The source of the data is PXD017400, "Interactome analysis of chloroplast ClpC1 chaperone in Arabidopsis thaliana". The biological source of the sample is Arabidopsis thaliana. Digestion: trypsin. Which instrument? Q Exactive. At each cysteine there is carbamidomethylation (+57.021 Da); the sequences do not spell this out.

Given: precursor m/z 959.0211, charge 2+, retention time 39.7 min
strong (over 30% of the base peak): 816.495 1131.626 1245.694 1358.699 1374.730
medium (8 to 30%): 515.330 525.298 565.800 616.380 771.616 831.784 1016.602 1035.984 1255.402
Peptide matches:
- AIASSLENDSLSITQLVR: 90%
Modified residues: none; Elemental formula: C81H141N23O30; Monoisotopic mass: 1916.0215 Da; Mass error: +3.2 ppm; Matched intensity: 70%; Order not fixed by the main ion series: A1-L6, S10-L11, S12-I13, Q15-R18
Peak annotations:
y12 1374.730
y7 816.495
y11 1245.694
y10 1131.626
y5 616.380
y9 1016.602
y4 515.330
b6-H2O 525.298